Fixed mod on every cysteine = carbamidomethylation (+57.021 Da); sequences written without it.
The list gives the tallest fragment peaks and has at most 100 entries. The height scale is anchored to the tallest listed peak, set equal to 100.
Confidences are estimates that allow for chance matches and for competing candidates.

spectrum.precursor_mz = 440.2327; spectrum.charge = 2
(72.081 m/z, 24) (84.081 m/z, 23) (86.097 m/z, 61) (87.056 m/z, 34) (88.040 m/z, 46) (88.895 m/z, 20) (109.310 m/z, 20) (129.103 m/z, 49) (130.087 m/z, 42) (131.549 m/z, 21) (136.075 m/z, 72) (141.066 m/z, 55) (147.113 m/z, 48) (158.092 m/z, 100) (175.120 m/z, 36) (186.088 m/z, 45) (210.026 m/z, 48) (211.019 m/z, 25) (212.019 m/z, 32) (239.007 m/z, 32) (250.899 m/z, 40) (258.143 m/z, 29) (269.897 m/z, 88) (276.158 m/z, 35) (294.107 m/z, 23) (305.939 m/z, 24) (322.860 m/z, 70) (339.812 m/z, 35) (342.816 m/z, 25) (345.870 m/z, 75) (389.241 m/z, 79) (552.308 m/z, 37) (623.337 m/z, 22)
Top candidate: NAAAYIEK, probability 99%
PTMs: none | Elemental formula: C39H62N10O13 | Mass error: +1.2 ppm | Explained intensity: 48% | Bonds covered: 6 of 7 | Species: Streptococcus pneumoniae | Neutral mass: 878.451 Da | Order not fixed by the main ion series: N1-A2
Annotated peaks: immonium K-NH3 (84.081) | immonium L/I (86.097) | a1 (87.056) | y1-H2O (129.103) | y1-NH3 (130.087) | immonium Y (136.075) | y1 (147.113) | a2 (158.092) | b2 (186.088) | y2-H2O (258.143) | y2 (276.158) | y3 (389.241) | y4 (552.308) | y5 (623.337)

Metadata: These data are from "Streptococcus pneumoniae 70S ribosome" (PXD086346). The sample analysed here came from Streptococcus pneumoniae TIGR4. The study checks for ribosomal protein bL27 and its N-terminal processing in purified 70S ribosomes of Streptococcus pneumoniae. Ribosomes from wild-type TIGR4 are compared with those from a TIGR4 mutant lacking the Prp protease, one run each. Purified 70S ribosomes were lysed in LDS buffer with nuclease. 20 µg of protein was run partway into a 10% Bis-Tris gel and Coomassie stained. Each lane was cut into three slices and digested with trypsin. LC-MS/MS on a Q Exactive HF. Conditions of this sample: strain: TIGR4; material: purified 70S ribosome; genotype: wild type; extract: in-gel trypsin digest, three gel slices. Protease: trypsin. The instrument in this experiment was Q Exactive HF.